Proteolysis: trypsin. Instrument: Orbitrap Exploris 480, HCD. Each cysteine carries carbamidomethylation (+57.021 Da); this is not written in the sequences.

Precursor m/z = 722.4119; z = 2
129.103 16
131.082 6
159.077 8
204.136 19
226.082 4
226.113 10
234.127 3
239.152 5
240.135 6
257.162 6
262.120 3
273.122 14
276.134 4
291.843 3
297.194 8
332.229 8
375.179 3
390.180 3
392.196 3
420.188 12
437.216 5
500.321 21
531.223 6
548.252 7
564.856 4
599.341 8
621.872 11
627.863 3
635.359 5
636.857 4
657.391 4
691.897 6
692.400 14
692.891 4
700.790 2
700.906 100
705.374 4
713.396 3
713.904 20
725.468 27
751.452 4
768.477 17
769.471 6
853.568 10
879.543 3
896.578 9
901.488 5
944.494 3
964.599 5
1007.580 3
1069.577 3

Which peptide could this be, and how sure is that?
SNNFQKPKPAKGK (confident)

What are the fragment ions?
mz,ion
129.103,y1-H2O
204.136,y2
257.162,int AKG
297.194,int KPA
332.229,y3
390.180,int NFQ
500.321,y5
564.856,y10^2+
621.872,y11^2+
713.396,parent-H2O^2+
713.904,parent-NH3^2+
725.468,y7
853.568,y8
944.494,b8
964.599,y9-NH3

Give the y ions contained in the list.
y2, y3, y5, y7, y8, y10 and y11.

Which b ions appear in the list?
b8.

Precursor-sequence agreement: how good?
+6.8 ppm, based on a calculated m/z of 722.4070.

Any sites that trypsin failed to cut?
The number of missed sites is 1: after K11.